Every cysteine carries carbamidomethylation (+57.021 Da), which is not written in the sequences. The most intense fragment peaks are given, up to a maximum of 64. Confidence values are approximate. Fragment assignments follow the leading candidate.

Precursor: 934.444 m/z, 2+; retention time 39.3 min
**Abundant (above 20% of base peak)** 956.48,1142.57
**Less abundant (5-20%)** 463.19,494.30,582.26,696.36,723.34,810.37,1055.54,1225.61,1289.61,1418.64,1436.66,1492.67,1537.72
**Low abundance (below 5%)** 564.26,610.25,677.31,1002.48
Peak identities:
494.30  y4
696.36  y6
956.48  y8
1055.54  y9
1142.57  y10
1289.61  y11
1537.72  y13
1225.61  y11-CH4SO
610.25  int. PYSDF
723.34  int. PYSDFL
Interpretation: TQTTFM(ox)SVPYSDFLSK
Estimated confidence: confident, 99%
Alternatives: none found
Modified residues: oxidation on M6
Molecular formula: C84H126N18O28S
Explained intensity: 78%
Cleavages seen: 7 of 15
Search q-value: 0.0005
Measured neutral mass: 1866.873 Da
Order not fixed by the main ion series: T1-T3, T4-F5, P9-Y10, S11-D12, F13-K16

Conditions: The origin of the sample is Arabidopsis thaliana. Sample details: strain: Col-0; time: 2.5 weeks growth; medium: soil, 16 hour photoperiod. Proteins were digested with trypsin. Spectra from Q Exactive.